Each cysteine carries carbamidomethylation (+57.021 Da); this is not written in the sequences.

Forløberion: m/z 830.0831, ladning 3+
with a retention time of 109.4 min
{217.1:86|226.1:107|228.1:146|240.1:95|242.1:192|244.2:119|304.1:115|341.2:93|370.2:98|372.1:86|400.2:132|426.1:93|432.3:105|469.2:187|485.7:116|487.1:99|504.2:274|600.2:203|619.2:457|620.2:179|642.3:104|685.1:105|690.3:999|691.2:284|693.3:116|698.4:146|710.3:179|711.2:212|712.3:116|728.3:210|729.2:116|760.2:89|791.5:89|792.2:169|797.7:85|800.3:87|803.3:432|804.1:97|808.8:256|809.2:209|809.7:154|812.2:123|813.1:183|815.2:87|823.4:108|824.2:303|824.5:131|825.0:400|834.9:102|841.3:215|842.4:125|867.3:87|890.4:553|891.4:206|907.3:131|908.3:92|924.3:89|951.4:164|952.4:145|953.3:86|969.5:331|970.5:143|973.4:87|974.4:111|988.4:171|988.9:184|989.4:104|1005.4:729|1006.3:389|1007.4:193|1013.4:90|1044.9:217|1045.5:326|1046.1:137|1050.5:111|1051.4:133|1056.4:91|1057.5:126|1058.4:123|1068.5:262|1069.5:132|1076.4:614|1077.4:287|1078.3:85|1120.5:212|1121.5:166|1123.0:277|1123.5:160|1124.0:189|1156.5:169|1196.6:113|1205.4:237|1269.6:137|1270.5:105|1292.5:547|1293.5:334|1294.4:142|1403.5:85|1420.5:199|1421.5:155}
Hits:
1. DKGVLQDGEDVLVNVNM(+15.99)VDKER [0.99]
Elemental formula: C103H174N30O39S
Calculated monoisotopic mass: 2487.2275 Da
Precursor error: -0.0 ppm
Share of listed intensity explained: 20%
Bonds covered: 9 of 21
Protein: U4/U6.U5 tri-snRNP-associated protein 1 (Sart1, Q9Z315)
Location: 278-299
Species: Mus musculus
Observed mass: 2487.227 Da
Residues the ladder does not order: D1-K2, G3-V4, L5-D10, N14-V15, N16-D19, E21-R22
Peak labels: 226.1 b2-H2O | 244.2 b2 | 304.1 y2 | 400.2 b4 | 432.3 y3 | 685.1 b13^2 | 791.5 b15^2 | 824.2 prec-H2O^3 | 890.4 y7-NH3 | 891.4 y7-NH3 isotope | 907.3 y7 | 908.3 y7 isotope | 988.4 y17^2 or y8-H2O | 1045.5 y18^2 | 1057.5 b10 | 1120.5 y9 | 1121.5 y9 isotope | 1123.0 y20^2 | 1156.5 b11 | 1269.6 b12 | 1270.5 b12 isotope

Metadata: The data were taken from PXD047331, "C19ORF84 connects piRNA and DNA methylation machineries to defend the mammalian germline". The specimen is from Mus musculus. Digestion: trypsin. Peptides were fragmented with HCD and the spectra were recorded on Orbitrap Fusion Lumos. The fragment scans are low resolution (about ±0.5 m/z).